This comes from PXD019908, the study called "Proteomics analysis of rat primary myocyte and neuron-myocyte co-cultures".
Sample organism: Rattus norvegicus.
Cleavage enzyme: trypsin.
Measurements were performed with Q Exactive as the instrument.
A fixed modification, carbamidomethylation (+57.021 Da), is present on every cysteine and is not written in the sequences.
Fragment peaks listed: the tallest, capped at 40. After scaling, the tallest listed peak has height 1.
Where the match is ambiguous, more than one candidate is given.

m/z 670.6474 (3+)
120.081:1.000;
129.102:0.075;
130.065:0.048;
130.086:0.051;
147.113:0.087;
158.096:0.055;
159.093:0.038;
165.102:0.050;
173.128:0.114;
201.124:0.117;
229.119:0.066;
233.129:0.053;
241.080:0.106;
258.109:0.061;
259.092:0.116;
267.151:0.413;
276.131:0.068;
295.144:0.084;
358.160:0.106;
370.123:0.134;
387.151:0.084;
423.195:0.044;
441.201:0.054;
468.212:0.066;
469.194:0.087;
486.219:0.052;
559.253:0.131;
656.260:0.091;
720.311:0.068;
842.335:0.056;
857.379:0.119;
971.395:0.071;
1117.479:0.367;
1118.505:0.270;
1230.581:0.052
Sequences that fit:
* FFQEEVIPYHEEWEK (prob. 99%)
Elemental formula: C96H128N20O28
Theoretical neutral mass: 2008.9207 Da
Share of listed intensity explained: 73%
Protein's organism: Rattus norvegicus
Neutral mass: 2008.920 Da
Peak labels: 147.113 [y(1)]; 720.311 [y(5)]; 857.379 [y(6)]; 1117.479 [y(8)]; 559.253 [y(8)++]; 1230.581 [y(9)]; 295.144 [b(2)]; 423.195 [b(3)]; 129.102 [y(1)-H2O]; 130.086 [y(1)-NH3]; 267.151 [a(2)]; 201.124 [internal-EV-CO]; 229.119 [internal-EV]; 241.080 [internal-EE-H2O]; 258.109 [internal-QE]; 259.092 [internal-EE]; 358.160 [internal-EEV]; 387.151 [internal-QEE]; 486.219 [internal-QEEV]; 120.081 [immonium F]; 159.093 [immonium W]